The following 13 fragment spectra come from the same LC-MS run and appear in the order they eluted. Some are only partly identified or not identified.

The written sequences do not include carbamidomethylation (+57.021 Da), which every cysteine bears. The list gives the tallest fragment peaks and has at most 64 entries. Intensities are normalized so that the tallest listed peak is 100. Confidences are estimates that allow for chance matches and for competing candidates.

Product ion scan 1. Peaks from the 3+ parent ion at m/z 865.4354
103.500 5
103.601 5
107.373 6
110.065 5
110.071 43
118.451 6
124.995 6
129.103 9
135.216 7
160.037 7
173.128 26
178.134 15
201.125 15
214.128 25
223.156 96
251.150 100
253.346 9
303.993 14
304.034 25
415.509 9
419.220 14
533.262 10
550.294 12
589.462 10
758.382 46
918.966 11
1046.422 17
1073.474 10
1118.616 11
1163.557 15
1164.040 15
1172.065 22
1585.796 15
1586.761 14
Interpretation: HLPTHTLIAQDSAHNAQPQNANSK via the M+1 peak (0.60) / none of these (0.40)
Measured neutral mass: 2593.284 Da (M+1 peak)
What each peak is:
103.500 5 ?
103.601 5 ?
107.373 6 ?
110.065 5 ?
110.071 43 Imm-H
118.451 6 ?
124.995 6 ?
129.103 9 y_1-H2O
135.216 7 ?
160.037 7 ?
173.128 26 ?
178.134 15 ?
201.125 15 ?
214.128 25 ?
223.156 96 a_2
251.150 100 b_2
253.346 9 ?
303.993 14 ?
304.034 25 ?
415.509 9 ?
419.220 14 y_4
533.262 10 y_5
550.294 12 int. PTHTL
589.462 10 ?
758.382 46 y_7
918.966 11 ?
1046.422 17 ?
1073.474 10 ?
1118.616 11 ?
1163.557 15 y_22-NH3²⁺
1164.040 15 ?
1172.065 22 y_22²⁺
1585.796 15 ?
1586.761 14 ?

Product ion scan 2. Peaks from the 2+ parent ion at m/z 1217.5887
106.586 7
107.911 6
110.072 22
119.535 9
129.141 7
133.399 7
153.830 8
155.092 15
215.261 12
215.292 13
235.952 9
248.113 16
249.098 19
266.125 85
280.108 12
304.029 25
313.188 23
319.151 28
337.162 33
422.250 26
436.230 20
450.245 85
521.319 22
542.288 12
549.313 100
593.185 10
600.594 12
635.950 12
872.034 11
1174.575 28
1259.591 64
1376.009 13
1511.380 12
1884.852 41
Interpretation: HQAIVPEVANDPQENENDKASK via the M+1 peak (0.60) / none of these (0.40)
Measured neutral mass: 2433.163 Da (M+1 peak)
What each peak is:
106.586 7 ?
107.911 6 ?
110.072 22 Imm-H
119.535 9 ?
129.141 7 ?
133.399 7 ?
153.830 8 ?
155.092 15 ?
215.261 12 ?
215.292 13 ?
235.952 9 ?
248.113 16 b_2-H2O
249.098 19 b_2-NH3
266.125 85 b_2
280.108 12 ?
304.029 25 ?
313.188 23 int. QAI
319.151 28 b_3-H2O
337.162 33 b_3
422.250 26 a_4
436.230 20 ?
450.245 85 b_4
521.319 22 a_5
542.288 12 ?
549.313 100 b_5
593.185 10 ?
600.594 12 ?
635.950 12 ?
872.034 11 ?
1174.575 28 b_11
1259.591 64 y_11
1376.009 13 ?
1511.380 12 ?
1884.852 41 y_17

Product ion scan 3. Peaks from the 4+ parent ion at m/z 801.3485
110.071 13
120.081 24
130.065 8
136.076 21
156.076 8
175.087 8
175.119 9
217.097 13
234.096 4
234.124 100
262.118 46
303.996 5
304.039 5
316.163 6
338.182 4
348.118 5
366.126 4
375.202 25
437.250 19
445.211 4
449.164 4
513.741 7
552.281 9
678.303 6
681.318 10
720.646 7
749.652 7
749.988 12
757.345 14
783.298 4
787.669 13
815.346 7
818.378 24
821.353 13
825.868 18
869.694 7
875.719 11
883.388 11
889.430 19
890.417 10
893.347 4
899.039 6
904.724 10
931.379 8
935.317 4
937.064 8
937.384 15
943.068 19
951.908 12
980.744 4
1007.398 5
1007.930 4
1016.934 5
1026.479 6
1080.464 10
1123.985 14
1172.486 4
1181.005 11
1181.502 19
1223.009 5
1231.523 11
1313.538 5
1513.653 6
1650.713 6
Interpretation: NFIN(deam)SYTNSGAEHDHGTGGGGTHAHEDVYR via the M+1 peak (0.70) / NFINSYTN(deam)SGAEHDHGTGGGGTHAHEDVYR via the M+1 peak (0.10) / NFINSYTNSGAEHDHGTGGGGTHAHEDVYR via the M+2 peak (0.05)
Measured neutral mass: 3201.365 Da (M+1 peak)
What each peak is (best match):
110.071 13 Imm-H
120.081 24 Imm-F
130.065 8 ?
136.076 21 Imm-Y
156.076 8 ?
175.087 8 ?
175.119 9 y_1
217.097 13 ?
234.096 4 ?
234.124 100 a_2
262.118 46 b_2
303.996 5 ?
304.039 5 ?
316.163 6 ?
338.182 4 y_2
348.118 5 int. N(deam)SY-H2O
366.126 4 int. N(deam)SY
375.202 25 b_3
437.250 19 y_3
445.211 4 y_7²⁺
449.164 4 ?
513.741 7 y_8²⁺
552.281 9 y_4
678.303 6 y_13²⁺
681.318 10 y_5
720.646 7 y_21³⁺
749.652 7 y_22³⁺
749.988 12 y_22³⁺ iso1
757.345 14 y_15²⁺
783.298 4 ?
787.669 13 y_23³⁺
815.346 7 ?
818.378 24 y_6
821.353 13 y_24³⁺
825.868 18 y_16²⁺
869.694 7 ?
875.719 11 y_25³⁺
883.388 11 y_17²⁺
889.430 19 y_7
890.417 10 ?
893.347 4 ?
899.039 6 ?
904.724 10 y_26³⁺
931.379 8 ?
935.317 4 ?
937.064 8 ?
937.384 15 ?
943.068 19 y_27³⁺
951.908 12 y_18²⁺
980.744 4 y_28³⁺
1007.398 5 ?
1007.930 4 y_19-NH3²⁺
1016.934 5 ?
1026.479 6 y_8
1080.464 10 y_21²⁺
1123.985 14 y_22²⁺
1172.486 4 y_23-NH3²⁺
1181.005 11 y_23²⁺
1181.502 19 y_23²⁺ iso1
1223.009 5 y_24-NH3²⁺
1231.523 11 y_24²⁺
1313.538 5 ?
1513.653 6 y_15
1650.713 6 y_16

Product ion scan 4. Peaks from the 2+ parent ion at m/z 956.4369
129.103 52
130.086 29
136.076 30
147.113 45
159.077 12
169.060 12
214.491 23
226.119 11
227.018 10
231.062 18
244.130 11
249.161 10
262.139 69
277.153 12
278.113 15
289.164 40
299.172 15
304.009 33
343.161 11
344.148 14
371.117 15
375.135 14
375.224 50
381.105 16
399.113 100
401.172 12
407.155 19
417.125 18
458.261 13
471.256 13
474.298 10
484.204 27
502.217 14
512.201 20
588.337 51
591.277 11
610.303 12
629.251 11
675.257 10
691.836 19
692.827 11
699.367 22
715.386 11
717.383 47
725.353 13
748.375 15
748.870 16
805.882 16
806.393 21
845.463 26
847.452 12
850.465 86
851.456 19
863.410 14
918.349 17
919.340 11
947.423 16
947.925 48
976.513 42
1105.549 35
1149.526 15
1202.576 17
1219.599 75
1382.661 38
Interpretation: EGN(deam)DLYNEMKEGGVLDK (0.90)
Calculated mass: 1910.8568 Da | Measured neutral mass: 1910.859 Da
What each peak is:
129.103 52 y_1-H2O
130.086 29 y_1-NH3
136.076 30 Imm-Y
147.113 45 y_1
159.077 12 a_2
169.060 12 b_2-H2O
214.491 23 ?
226.119 11 ?
227.018 10 ?
231.062 18 int. N(deam)D
244.130 11 y_2-H2O
249.161 10 int. LY-CO
262.139 69 y_2
277.153 12 int. LY
278.113 15 int. YN
289.164 40 ?
299.172 15 ?
304.009 33 ?
343.161 11 int. EGGV
344.148 14 int. N(deam)DL
371.117 15 ?
375.135 14 int. NEM
375.224 50 y_3
381.105 16 ?
399.113 100 b_4-H2O
401.172 12 ?
407.155 19 int. YNE
417.125 18 b_4
458.261 13 ?
471.256 13 ?
474.298 10 y_4
484.204 27 ?
502.217 14 ?
512.201 20 b_5-H2O
588.337 51 y_6
591.277 11 ?
610.303 12 y_11²⁺
629.251 11 ?
675.257 10 b_6-H2O
691.836 19 y_12²⁺
692.827 11 ?
699.367 22 y_7-H2O
715.386 11 ?
717.383 47 y_7
725.353 13 ?
748.375 15 y_13²⁺
748.870 16 ?
805.882 16 y_14²⁺
806.393 21 ?
845.463 26 ?
847.452 12 ?
850.465 86 ?
851.456 19 ?
863.410 14 y_15²⁺
918.349 17 b_8-H2O
919.340 11 b_8-NH3
947.423 16 prec-H2O²⁺
947.925 48 prec-NH3²⁺
976.513 42 y_9
1105.549 35 y_10
1149.526 15 ?
1202.576 17 y_11-NH3
1219.599 75 y_11
1382.661 38 y_12

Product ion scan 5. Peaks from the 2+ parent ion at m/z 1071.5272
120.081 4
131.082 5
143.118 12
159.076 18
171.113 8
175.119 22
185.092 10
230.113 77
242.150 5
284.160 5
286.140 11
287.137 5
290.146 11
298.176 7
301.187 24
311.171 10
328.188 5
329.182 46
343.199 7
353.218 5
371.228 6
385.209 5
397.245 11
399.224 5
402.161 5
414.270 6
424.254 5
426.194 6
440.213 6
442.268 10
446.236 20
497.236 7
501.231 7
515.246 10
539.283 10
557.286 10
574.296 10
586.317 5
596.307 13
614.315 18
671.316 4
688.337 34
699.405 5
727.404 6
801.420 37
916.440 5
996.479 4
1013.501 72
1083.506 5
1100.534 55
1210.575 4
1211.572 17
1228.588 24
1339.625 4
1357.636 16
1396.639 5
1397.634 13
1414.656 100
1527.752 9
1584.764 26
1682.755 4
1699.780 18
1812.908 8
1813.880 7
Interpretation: SAAVLN(deam)GIGEQSPDINQGVDR via the M+1 peak (0.90)
Calculated mass: 2140.0396 Da | Measured neutral mass: 2141.040 Da (M+1 peak)
What each peak is:
120.081 4 ?
131.082 5 a_2
143.118 12 int. AV-CO
159.076 18 b_2
171.113 8 int. AV
175.119 22 y_1
185.092 10 int. SP
230.113 77 b_3
242.150 5 int. AAV
284.160 5 ?
286.140 11 int. LN(deam)G
287.137 5 ?
290.146 11 y_2
298.176 7 ?
301.187 24 a_4
311.171 10 b_4-H2O
328.188 5 int. VLN(deam)
329.182 46 b_4
343.199 7 ?
353.218 5 ?
371.228 6 ?
385.209 5 int. VLN(deam)G
397.245 11 ?
399.224 5 int. AVLN(deam)
402.161 5 int. GEQS
414.270 6 a_5
424.254 5 b_5-H2O
426.194 6 ?
440.213 6 int. PDIN
442.268 10 b_5
446.236 20 y_4
497.236 7 ?
501.231 7 ?
515.246 10 ?
539.283 10 b_6-H2O
557.286 10 ?
574.296 10 y_5
586.317 5 a_7
596.307 13 b_7-H2O
614.315 18 b_7
671.316 4 y_6-NH3
688.337 34 y_6
699.405 5 a_8
727.404 6 b_8
801.420 37 y_7
916.440 5 y_8
996.479 4 y_9-NH3
1013.501 72 y_9
1083.506 5 y_10-NH3
1100.534 55 y_10
1210.575 4 y_11-H2O
1211.572 17 y_11-NH3
1228.588 24 y_11
1339.625 4 y_12-H2O
1357.636 16 y_12
1396.639 5 y_13-H2O
1397.634 13 y_13-NH3
1414.656 100 y_13
1527.752 9 y_14
1584.764 26 y_15
1682.755 4 y_16-NH3
1699.780 18 y_16
1812.908 8 ?
1813.880 7 ?

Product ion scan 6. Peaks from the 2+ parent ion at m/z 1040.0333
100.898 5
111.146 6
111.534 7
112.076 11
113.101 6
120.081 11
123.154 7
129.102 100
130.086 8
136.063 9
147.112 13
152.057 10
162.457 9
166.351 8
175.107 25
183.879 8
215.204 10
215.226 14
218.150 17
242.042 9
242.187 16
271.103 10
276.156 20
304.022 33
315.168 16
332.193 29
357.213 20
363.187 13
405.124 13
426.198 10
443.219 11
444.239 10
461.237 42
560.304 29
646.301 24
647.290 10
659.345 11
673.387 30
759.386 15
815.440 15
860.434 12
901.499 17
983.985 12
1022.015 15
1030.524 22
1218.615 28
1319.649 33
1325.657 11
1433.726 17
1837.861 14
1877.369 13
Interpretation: LKDSSN(deam)LTSTELDIVENAK via the M+1 peak (0.90)
Calculated mass: 2077.0427 Da | Measured neutral mass: 2078.052 Da (M+1 peak)
What each peak is:
100.898 5 ?
111.146 6 ?
111.534 7 ?
112.076 11 ?
113.101 6 ?
120.081 11 ?
123.154 7 ?
129.102 100 y_1-H2O
130.086 8 y_1-NH3
136.063 9 ?
147.112 13 y_1
152.057 10 ?
162.457 9 ?
166.351 8 ?
175.107 25 ?
183.879 8 ?
215.204 10 ?
215.226 14 ?
218.150 17 y_2
242.042 9 ?
242.187 16 b_2
271.103 10 ?
276.156 20 ?
304.022 33 ?
315.168 16 y_3-NH3
332.193 29 y_3
357.213 20 b_3
363.187 13 ?
405.124 13 int. DSSN(deam)
426.198 10 ?
443.219 11 y_4-H2O
444.239 10 b_4
461.237 42 y_4
560.304 29 y_5
646.301 24 b_6
647.290 10 ?
659.345 11 ?
673.387 30 y_6
759.386 15 b_7
815.440 15 ?
860.434 12 b_8
901.499 17 y_8
983.985 12 ?
1022.015 15 ?
1030.524 22 y_9
1218.615 28 y_11
1319.649 33 y_12
1325.657 11 ?
1433.726 17 ?
1837.861 14 ?
1877.369 13 ?

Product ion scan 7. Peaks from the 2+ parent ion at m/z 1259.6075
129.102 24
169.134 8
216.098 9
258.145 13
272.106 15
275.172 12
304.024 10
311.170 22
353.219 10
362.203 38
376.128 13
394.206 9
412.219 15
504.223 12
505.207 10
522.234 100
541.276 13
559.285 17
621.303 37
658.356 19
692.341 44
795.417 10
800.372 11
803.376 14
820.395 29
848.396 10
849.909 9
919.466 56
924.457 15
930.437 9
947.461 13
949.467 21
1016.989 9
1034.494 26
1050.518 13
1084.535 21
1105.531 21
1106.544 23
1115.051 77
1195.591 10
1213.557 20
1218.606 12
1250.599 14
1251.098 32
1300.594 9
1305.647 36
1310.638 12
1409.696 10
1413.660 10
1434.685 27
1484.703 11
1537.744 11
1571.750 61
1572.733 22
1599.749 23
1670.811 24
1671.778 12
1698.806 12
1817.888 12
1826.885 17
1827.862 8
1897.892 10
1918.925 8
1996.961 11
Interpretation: no confident match
Measured neutral mass: 2517.200 Da

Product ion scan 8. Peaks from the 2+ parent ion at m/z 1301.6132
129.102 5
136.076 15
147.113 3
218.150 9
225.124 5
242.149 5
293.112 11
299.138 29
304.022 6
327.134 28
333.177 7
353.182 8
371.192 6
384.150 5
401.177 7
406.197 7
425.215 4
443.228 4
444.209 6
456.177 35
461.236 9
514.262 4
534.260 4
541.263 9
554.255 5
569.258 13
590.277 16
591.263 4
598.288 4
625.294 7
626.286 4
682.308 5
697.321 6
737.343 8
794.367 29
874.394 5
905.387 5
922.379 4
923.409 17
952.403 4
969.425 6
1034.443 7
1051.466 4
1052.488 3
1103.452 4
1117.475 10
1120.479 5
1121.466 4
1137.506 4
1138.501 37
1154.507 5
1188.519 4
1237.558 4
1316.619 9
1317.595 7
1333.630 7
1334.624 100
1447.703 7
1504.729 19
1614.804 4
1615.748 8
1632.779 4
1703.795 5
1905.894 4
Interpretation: YYELQSNAQGLPVSQEGFEQN(deam)AK via the M+1 peak (0.90)
Calculated mass: 2600.2031 Da | Measured neutral mass: 2601.212 Da (M+1 peak)
What each peak is:
129.102 5 y_1-H2O
136.076 15 Imm-Y
147.113 3 y_1
218.150 9 y_2
225.124 5 ?
242.149 5 int. LQ
293.112 11 int. YE
299.138 29 a_2
304.022 6 ?
327.134 28 b_2
333.177 7 y_3
353.182 8 int. ELQ-H2O
371.192 6 int. ELQ
384.150 5 ?
401.177 7 int. QSNA
406.197 7 int. YEL
425.215 4 ?
443.228 4 y_4-H2O
444.209 6 y_4-NH3
456.177 35 b_3
461.236 9 y_4
514.262 4 ?
534.260 4 ?
541.263 9 a_4
554.255 5 ?
569.258 13 b_4
590.277 16 y_5
591.263 4 ?
598.288 4 ?
625.294 7 ?
626.286 4 ?
682.308 5 ?
697.321 6 b_5
737.343 8 y_6
794.367 29 y_7
874.394 5 ?
905.387 5 y_8-H2O
922.379 4 ?
923.409 17 y_8
952.403 4 b_8-NH3
969.425 6 b_8
1034.443 7 y_9-NH3
1051.466 4 y_9
1052.488 3 ?
1103.452 4 ?
1117.475 10 ?
1120.479 5 y_10-H2O
1121.466 4 y_10-NH3
1137.506 4 ?
1138.501 37 y_10
1154.507 5 b_10
1188.519 4 ?
1237.558 4 y_11
1316.619 9 y_12-H2O
1317.595 7 y_12-NH3
1333.630 7 ?
1334.624 100 y_12
1447.703 7 y_13
1504.729 19 y_14
1614.804 4 ?
1615.748 8 y_15-NH3
1632.779 4 y_15
1703.795 5 y_16
1905.894 4 ?

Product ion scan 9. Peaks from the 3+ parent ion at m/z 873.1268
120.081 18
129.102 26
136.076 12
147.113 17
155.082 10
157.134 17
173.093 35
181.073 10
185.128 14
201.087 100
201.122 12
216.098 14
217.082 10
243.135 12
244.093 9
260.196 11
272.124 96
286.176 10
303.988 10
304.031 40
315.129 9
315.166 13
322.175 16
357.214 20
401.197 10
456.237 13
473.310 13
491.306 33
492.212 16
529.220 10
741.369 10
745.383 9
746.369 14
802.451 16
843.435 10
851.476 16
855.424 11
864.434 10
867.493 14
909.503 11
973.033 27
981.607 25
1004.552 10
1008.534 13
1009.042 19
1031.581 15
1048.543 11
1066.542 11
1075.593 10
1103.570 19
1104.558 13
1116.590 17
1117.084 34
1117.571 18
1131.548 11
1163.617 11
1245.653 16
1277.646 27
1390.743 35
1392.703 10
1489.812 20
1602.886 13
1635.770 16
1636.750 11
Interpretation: AEALTN(deam)AGADVLVLDSAHGHSINVLK via the M+1 peak (0.90)
Calculated mass: 2615.3555 Da | Measured neutral mass: 2616.359 Da (M+1 peak)
What each peak is:
120.081 18 ?
129.102 26 y_1-H2O
136.076 12 ?
147.113 17 y_1
155.082 10 ?
157.134 17 int. AL-CO
173.093 35 a_2
181.073 10 ?
185.128 14 int. AL
201.087 100 b_2
201.122 12 int. SI
216.098 14 ?
217.082 10 int. TN(deam)
243.135 12 ?
244.093 9 int. N(deam)AG
260.196 11 y_2
272.124 96 b_3
286.176 10 int. ALT
303.988 10 ?
304.031 40 ?
315.129 9 int. N(deam)AGA
315.166 13 int. SIN
322.175 16 ?
357.214 20 ?
401.197 10 ?
456.237 13 ?
473.310 13 y_4
491.306 33 ?
492.212 16 ?
529.220 10 ?
741.369 10 ?
745.383 9 ?
746.369 14 ?
802.451 16 ?
843.435 10 ?
851.476 16 y_16²⁺
855.424 11 ?
864.434 10 ?
867.493 14 y_8
909.503 11 ?
973.033 27 y_19²⁺
981.607 25 ?
1004.552 10 y_9
1008.534 13 y_20²⁺
1009.042 19 y_20²⁺ iso1
1031.581 15 ?
1048.543 11 ?
1066.542 11 ?
1075.593 10 y_10
1103.570 19 ?
1104.558 13 ?
1116.590 17 y_22²⁺
1117.084 34 y_22²⁺ iso1
1117.571 18 ?
1131.548 11 ?
1163.617 11 ?
1245.653 16 ?
1277.646 27 y_12
1390.743 35 y_13
1392.703 10 ?
1489.812 20 y_14
1602.886 13 y_15
1635.770 16 ?
1636.750 11 ?

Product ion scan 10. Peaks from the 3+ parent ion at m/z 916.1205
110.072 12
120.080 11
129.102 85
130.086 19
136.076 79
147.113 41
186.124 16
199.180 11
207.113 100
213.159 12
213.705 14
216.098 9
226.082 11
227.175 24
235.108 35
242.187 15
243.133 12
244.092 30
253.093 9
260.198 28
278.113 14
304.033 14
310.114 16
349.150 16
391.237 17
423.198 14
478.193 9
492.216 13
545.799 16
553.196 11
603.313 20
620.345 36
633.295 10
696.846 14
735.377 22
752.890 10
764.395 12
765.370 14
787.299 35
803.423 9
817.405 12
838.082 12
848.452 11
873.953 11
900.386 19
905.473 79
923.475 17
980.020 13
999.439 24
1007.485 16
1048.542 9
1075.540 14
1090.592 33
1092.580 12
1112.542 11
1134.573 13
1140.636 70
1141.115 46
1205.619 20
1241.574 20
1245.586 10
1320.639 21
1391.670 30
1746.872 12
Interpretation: AYNEGN(deam)HIVIEIADDGKGLDTQMLK via the M+1 peak (0.90)
Calculated mass: 2744.3327 Da | Measured neutral mass: 2745.340 Da (M+1 peak)
What each peak is:
110.072 12 Imm-H
120.080 11 ?
129.102 85 y_1-H2O
130.086 19 y_1-NH3
136.076 79 Imm-Y
147.113 41 y_1
186.124 16 int. GK
199.180 11 ?
207.113 100 a_2
213.159 12 int. IV
213.705 14 ?
216.098 9 int. NE-CO
226.082 11 int. NE-H2O
227.175 24 ?
235.108 35 b_2
242.187 15 y_2-H2O
243.133 12 int. IE
244.092 30 int. NE
253.093 9 int. N(deam)H
260.198 28 y_2
278.113 14 int. YN
304.033 14 ?
310.114 16 int. GN(deam)H
349.150 16 b_3
391.237 17 y_3
423.198 14 int. GN(deam)HI
478.193 9 b_4
492.216 13 ?
545.799 16 y_10²⁺
553.196 11 ?
603.313 20 y_11²⁺
620.345 36 y_5
633.295 10 ?
696.846 14 ?
735.377 22 y_6
752.890 10 y_14²⁺
764.395 12 ?
765.370 14 ?
787.299 35 b_7
803.423 9 ?
817.405 12 y_15²⁺
838.082 12 ?
848.452 11 y_7
873.953 11 y_16²⁺
900.386 19 b_8
905.473 79 y_8
923.475 17 y_17²⁺
980.020 13 y_18²⁺
999.439 24 b_9
1007.485 16 ?
1048.542 9 y_19²⁺
1075.540 14 ?
1090.592 33 y_10
1092.580 12 ?
1112.542 11 b_10
1134.573 13 y_21²⁺
1140.636 70 ?
1141.115 46 ?
1205.619 20 y_11
1241.574 20 b_11
1245.586 10 ?
1320.639 21 y_12
1391.670 30 y_13
1746.872 12 y_16

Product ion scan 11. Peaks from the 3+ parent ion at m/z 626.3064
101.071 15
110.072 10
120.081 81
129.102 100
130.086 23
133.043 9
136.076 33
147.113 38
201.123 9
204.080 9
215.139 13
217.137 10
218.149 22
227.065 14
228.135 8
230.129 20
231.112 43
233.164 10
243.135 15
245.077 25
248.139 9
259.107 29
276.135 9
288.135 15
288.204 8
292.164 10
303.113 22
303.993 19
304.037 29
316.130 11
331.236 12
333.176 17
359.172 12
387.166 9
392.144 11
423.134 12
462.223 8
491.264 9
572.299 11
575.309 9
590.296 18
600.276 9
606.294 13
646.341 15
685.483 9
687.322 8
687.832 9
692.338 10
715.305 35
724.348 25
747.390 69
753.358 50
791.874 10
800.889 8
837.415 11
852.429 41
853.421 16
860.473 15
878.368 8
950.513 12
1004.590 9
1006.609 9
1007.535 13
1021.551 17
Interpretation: QFGAVDDYKVFCDLAK via the M+1 peak (0.99)
Calculated mass: 1874.8873 Da | Measured neutral mass: 1875.897 Da (M+1 peak)
What each peak is:
101.071 15 a_1
110.072 10 ?
120.081 81 Imm-F
129.102 100 y_1-H2O
130.086 23 y_1-NH3
133.043 9 Imm-C(cam)
136.076 33 Imm-Y
147.113 38 y_1
201.123 9 y_2-NH3
204.080 9 ?
215.139 13 ?
217.137 10 ?
218.149 22 y_2
227.065 14 ?
228.135 8 int. GAV
230.129 20 ?
231.112 43 ?
233.164 10 ?
243.135 15 ?
245.077 25 ?
248.139 9 a_2
259.107 29 b_2-NH3
276.135 9 b_2
288.135 15 ?
288.204 8 ?
292.164 10 int. YK
303.113 22 ?
303.993 19 ?
304.037 29 ?
316.130 11 b_3-NH3
331.236 12 y_3
333.176 17 ?
359.172 12 ?
387.166 9 b_4-NH3
392.144 11 ?
423.134 12 int. FCD
462.223 8 ?
491.264 9 ?
572.299 11 y_9²⁺
575.309 9 ?
590.296 18 ?
600.276 9 b_6-H2O
606.294 13 y_5
646.341 15 ?
685.483 9 ?
687.322 8 y_11²⁺
687.832 9 ?
692.338 10 ?
715.305 35 b_7-H2O
724.348 25 ?
747.390 69 ?
753.358 50 y_6
791.874 10 y_14-H2O²⁺
800.889 8 y_14²⁺
837.415 11 ?
852.429 41 y_7
853.421 16 ?
860.473 15 ?
878.368 8 b_8-H2O
950.513 12 ?
1004.590 9 ?
1006.609 9 ?
1007.535 13 ?
1021.551 17 ?

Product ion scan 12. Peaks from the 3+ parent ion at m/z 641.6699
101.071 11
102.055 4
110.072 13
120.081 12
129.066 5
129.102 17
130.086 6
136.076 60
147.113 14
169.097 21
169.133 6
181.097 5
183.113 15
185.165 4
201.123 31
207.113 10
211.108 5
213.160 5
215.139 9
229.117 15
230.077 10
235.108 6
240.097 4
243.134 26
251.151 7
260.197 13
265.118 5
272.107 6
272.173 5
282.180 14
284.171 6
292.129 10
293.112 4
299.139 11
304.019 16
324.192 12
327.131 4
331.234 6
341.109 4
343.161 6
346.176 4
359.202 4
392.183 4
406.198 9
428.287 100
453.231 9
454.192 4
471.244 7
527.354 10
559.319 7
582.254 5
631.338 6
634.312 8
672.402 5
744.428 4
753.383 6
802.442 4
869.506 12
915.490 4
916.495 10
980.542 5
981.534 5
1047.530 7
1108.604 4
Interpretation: EVLEYYQQN(deam)NLVPAIK via the M+1 peak (0.50) / EVLEYYQQNN(deam)LVPAIK via the M+1 peak (0.40)
Measured neutral mass: 1921.988 Da (M+1 peak)
What each peak is (best match):
101.071 11 Imm-Q
102.055 4 a_1
110.072 13 ?
120.081 12 ?
129.066 5 ?
129.102 17 y_1-H2O
130.086 6 y_1-NH3
136.076 60 Imm-Y
147.113 14 y_1
169.097 21 int. PA
169.133 6 ?
181.097 5 ?
183.113 15 ?
185.165 4 int. VL-CO
201.123 31 a_2
207.113 10 ?
211.108 5 b_2-H2O
213.160 5 int. VL
215.139 9 int. LE-CO
229.117 15 b_2
230.077 10 int. N(deam)N
235.108 6 ?
240.097 4 ?
243.134 26 int. LE
251.151 7 ?
260.197 13 y_2
265.118 5 int. EY-CO
272.107 6 ?
272.173 5 ?
282.180 14 int. PAI
284.171 6 ?
292.129 10 int. YQ
293.112 4 int. EY
299.139 11 int. YY-CO
304.019 16 ?
324.192 12 b_3-H2O
327.131 4 int. YY
331.234 6 y_3
341.109 4 ?
343.161 6 int. N(deam)NL
346.176 4 ?
359.202 4 ?
392.183 4 ?
406.198 9 int. LEY
428.287 100 y_4
453.231 9 b_4-H2O
454.192 4 ?
471.244 7 b_4
527.354 10 y_5
559.319 7 ?
582.254 5 ?
631.338 6 ?
634.312 8 b_5
672.402 5 ?
744.428 4 ?
753.383 6 ?
802.442 4 ?
869.506 12 y_8
915.490 4 ?
916.495 10 ?
980.542 5 y_9-NH3
981.534 5 ?
1047.530 7 ?
1108.604 4 y_10-NH3

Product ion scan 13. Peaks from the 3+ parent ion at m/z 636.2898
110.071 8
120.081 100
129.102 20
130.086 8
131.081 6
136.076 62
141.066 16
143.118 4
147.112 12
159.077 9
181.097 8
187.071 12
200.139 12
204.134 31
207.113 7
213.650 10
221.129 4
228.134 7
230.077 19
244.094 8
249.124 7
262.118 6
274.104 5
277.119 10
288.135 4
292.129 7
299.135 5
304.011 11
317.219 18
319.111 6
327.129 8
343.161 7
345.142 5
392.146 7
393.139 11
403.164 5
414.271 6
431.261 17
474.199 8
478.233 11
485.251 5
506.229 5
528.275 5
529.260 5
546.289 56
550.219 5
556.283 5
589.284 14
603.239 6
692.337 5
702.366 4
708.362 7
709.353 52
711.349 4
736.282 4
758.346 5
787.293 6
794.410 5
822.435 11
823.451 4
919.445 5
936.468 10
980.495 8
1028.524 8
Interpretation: ADGTFEDSFNLYN(deam)NIGK via the M+1 peak (0.85) / ADGTFEDSFNLYNN(deam)IGK via the M+1 peak (0.05)
Calculated mass: 1904.8428 Da | Measured neutral mass: 1905.848 Da (M+1 peak)
What each peak is (best match):
110.071 8 ?
120.081 100 Imm-F
129.102 20 y_1-H2O
130.086 8 y_1-NH3
131.081 6 ?
136.076 62 Imm-Y
141.066 16 ?
143.118 4 ?
147.112 12 y_1
159.077 9 a_2
181.097 8 ?
187.071 12 b_2
200.139 12 int. NL-CO
204.134 31 y_2
207.113 7 ?
213.650 10 ?
221.129 4 int. TF-CO
228.134 7 int. NL
230.077 19 int. N(deam)N
244.094 8 b_3
249.124 7 int. TF
262.118 6 int. FN
274.104 5 int. DGT
277.119 10 int. FE
288.135 4 ?
292.129 7 ?
299.135 5 ?
304.011 11 ?
317.219 18 y_3
319.111 6 ?
327.129 8 b_4-H2O
343.161 7 int. N(deam)NI
345.142 5 b_4
392.146 7 int. FED
393.139 11 int. YN(deam)N
403.164 5 ?
414.271 6 ?
431.261 17 y_4
474.199 8 b_5-H2O
478.233 11 ?
485.251 5 ?
506.229 5 ?
528.275 5 ?
529.260 5 y_5-NH3
546.289 56 y_5
550.219 5 ?
556.283 5 ?
589.284 14 ?
603.239 6 b_6-H2O
692.337 5 ?
702.366 4 ?
708.362 7 ?
709.353 52 y_6
711.349 4 ?
736.282 4 b_7
758.346 5 ?
787.293 6 ?
794.410 5 ?
822.435 11 y_7
823.451 4 ?
919.445 5 y_8-NH3
936.468 10 y_8
980.495 8 ?
1028.524 8 ?

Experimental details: Species of origin: Helicobacter cinaedi CCUG 18818 = ATCC BAA-847. Proteome of Helicobacter cinaedi strain BAA-847 was profiled under standard culture conditions and after 24 h infection of M1-type macrophages derived from donor blood, to find proteins linked to pathogenicity and foam cell formation. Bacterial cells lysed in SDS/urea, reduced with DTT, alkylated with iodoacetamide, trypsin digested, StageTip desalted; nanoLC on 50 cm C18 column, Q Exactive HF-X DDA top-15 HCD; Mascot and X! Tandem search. Sample conditions: strain: ATCC BAA-847. Digestion of the proteins employed trypsin.